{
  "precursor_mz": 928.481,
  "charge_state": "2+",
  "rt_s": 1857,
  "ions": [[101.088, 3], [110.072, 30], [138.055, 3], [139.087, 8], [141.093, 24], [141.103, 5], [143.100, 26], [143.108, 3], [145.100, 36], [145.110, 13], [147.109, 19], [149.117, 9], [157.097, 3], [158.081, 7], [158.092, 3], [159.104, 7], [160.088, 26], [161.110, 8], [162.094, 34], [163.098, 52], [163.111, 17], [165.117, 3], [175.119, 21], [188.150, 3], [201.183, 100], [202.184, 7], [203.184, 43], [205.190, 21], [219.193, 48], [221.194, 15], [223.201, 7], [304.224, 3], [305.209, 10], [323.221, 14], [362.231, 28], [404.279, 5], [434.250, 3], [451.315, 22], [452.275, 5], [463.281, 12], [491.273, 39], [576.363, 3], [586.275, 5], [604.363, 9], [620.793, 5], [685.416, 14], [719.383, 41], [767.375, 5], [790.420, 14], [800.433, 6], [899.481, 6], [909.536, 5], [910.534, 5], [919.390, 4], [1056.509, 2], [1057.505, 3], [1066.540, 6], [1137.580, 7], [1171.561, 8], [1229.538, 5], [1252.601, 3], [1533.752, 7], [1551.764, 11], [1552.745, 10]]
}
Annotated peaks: 451.32 = y1 +K[iTRAQ8plex] | 685.42 = y3 +SF | 800.43 = y4 +D | 1066.54 = y6 +HE | 1137.58 = y7 +A | 1252.60 = y8 +D | 362.23 = b1 +[iTRAQ8plex]-G | 491.27 = b2 +E | 604.36 = b3 +I | 719.38 = b4 +D | 790.42 = b5 +A | 1056.51 = b7 +HE | 1171.56 = b8 +D | 586.28 = b8^2 | 620.79 = b9-H2O^2 | 463.28 = a2 | 576.36 = a3 | 110.07 = H immonium | 305.21 = whole tag | 1057.51 = b7 M+1
Best match: [iTRAQ8plex]-GEIDAHEDSFK[iTRAQ8plex]
Confidence: very strong, 99%
Mods: an iTRAQ 8-plex tag on the N-terminus and an iTRAQ 8-plex tag on K11
Elemental formula: C67[13C]14H126N20[15N]2O27
Monoisotopic mass: 1854.9573 Da
Bonds covered: 8 of 10
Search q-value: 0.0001
Protein: Spectrin alpha chain, non-erythrocytic 1 (SPTAN1, Q13813)
Position in protein: 408-418
Organism: Homo sapiens
Observed mass: 1854.947 Da

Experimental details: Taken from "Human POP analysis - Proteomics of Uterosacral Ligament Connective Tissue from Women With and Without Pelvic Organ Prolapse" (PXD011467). The analysed material came from Homo sapiens. Conditions of this sample: material: uterosacral ligament connective tissue. For digestion, trypsin was used. Instrument = Q Exactive.